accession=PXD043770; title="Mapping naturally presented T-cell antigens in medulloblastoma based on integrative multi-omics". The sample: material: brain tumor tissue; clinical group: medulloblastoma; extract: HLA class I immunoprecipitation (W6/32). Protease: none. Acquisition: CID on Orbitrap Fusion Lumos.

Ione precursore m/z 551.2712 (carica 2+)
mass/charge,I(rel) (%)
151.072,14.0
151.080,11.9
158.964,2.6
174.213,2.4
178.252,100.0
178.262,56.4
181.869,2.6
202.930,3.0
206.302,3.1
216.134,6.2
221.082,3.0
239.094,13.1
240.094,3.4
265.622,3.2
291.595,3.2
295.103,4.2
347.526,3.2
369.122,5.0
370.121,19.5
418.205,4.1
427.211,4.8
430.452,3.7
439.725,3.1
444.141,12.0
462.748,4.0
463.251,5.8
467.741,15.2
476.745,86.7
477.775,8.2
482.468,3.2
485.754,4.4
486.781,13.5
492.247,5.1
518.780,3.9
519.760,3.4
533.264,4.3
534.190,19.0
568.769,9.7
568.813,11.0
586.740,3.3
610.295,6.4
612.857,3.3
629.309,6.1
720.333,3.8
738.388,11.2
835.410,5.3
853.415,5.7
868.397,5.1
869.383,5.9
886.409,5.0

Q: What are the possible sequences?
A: SKQEHKDVM (very strong)

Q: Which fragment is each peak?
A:
m/z 216.134: b2
m/z 418.205: b7-H2O++
m/z 427.211: b7++
m/z 467.741: b8-H2O++
m/z 476.745: b8++
m/z 492.247: y4
m/z 610.295: b5
m/z 629.309: y5
m/z 738.388: b6
m/z 835.410: b7-H2O
m/z 853.415: b7
m/z 868.397: y7-H2O
m/z 869.383: y7-NH3
m/z 886.409: y7

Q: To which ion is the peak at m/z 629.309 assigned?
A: m/z 629.309, ion y5, the last 5 residues (HKDVM), charge 1+.

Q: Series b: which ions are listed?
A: b2, b5, b6, b7 and b8.